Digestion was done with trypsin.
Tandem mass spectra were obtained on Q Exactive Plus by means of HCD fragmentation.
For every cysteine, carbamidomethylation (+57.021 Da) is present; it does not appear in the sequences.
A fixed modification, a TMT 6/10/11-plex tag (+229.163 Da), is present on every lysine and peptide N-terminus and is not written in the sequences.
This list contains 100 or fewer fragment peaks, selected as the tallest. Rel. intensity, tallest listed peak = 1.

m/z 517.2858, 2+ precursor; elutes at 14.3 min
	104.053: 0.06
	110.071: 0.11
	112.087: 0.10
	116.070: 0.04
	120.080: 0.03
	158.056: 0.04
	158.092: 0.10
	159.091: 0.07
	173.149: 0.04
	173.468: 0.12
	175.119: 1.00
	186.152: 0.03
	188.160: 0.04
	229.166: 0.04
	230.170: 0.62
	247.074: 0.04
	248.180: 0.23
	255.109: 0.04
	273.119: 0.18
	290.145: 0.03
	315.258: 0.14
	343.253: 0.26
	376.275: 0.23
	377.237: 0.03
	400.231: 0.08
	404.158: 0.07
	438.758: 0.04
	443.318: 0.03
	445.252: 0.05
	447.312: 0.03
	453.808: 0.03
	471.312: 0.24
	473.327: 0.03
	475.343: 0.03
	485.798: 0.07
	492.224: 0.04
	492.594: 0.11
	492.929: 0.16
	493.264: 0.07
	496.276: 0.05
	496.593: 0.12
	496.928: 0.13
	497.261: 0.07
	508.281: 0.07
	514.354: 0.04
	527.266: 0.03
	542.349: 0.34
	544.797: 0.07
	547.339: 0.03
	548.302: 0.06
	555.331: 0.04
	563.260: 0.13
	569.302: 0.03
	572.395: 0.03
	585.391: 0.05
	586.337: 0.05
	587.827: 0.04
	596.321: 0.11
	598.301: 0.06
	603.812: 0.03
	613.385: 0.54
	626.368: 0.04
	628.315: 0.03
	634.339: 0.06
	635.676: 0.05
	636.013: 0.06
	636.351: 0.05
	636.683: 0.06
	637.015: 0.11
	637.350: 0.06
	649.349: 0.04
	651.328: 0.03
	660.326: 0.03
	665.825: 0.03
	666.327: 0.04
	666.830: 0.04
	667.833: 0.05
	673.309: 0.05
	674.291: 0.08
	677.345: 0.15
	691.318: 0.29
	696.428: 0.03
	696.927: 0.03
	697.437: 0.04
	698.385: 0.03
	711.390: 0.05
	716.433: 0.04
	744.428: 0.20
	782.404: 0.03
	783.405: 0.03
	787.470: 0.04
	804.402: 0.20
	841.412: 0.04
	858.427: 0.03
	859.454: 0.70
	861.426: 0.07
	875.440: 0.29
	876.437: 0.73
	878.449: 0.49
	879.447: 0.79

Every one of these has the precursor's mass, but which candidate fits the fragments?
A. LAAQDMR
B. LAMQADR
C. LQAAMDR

LQAAMDR, listed as C. b and y ions matched: 5 for A, 6 for B and 11 for C.

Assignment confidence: 99%
Peak annotations: 175.119 -> y1, 290.145 -> y2, 492.224 -> y4, 563.260 -> y5, 691.318 -> y6, 343.253 -> b1, 471.312 -> b2, 542.349 -> b3, 613.385 -> b4, 744.428 -> b5, 859.454 -> b6, 158.092 -> y1-NH3, 273.119 -> y2-NH3, 404.158 -> y3-NH3, 673.309 -> y6-H2O, 674.291 -> y6-NH3, 315.258 -> a1, 443.318 -> a2, 514.354 -> a3, 585.391 -> a4, 716.433 -> a5, 508.281 -> precursor-H2O++, 104.053 -> Imm-M, 112.087 -> Imm-R-NH3, 230.170 -> whole tag